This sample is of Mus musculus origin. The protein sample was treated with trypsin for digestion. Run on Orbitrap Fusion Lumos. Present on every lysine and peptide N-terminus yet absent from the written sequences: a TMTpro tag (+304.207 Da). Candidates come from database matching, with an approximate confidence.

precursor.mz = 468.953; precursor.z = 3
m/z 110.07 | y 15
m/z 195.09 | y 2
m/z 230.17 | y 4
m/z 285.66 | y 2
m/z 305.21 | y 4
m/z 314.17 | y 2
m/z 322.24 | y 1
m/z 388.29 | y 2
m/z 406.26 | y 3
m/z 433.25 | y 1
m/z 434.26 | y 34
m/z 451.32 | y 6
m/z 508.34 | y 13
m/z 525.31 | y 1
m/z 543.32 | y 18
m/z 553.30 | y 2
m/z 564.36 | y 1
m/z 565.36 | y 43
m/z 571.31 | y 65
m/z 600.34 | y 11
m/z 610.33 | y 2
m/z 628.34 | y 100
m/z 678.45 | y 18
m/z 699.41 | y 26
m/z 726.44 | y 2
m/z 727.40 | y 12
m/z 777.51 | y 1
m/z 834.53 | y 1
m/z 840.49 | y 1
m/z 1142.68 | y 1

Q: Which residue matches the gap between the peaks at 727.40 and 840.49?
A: The residue mass of leucine or isoleucine (L/I) is 113.08, which matches the gap of 113.09.

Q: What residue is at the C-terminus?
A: K, lysine.

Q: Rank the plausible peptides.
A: EHGVLGGK - 0.99

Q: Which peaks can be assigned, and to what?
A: y1+ = 451.32 | y2+ = 508.34 | y3+ = 565.36 | y4+ = 678.45 | y5+ = 777.51 | y6+ = 834.53 | b1+ = 434.26 | b2+ = 571.31 | b3+ = 628.34 | b4+ = 727.40 | b5+ = 840.49 | b2-H2O+ = 553.30 | b3-H2O+ = 610.33 | a1+ = 406.26 | a2+ = 543.32 | a3+ = 600.34 | a4+ = 699.41 | internal HG = 195.09 | imm. H = 110.07 | cleaved tag = 305.21

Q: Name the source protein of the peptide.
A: Putative hydrolase DDAH2 (Ddah2, Q99LD8), residues 44 to 51.

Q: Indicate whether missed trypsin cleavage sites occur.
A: None.

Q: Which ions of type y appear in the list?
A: y1, y2, y3, y4, y5 and y6.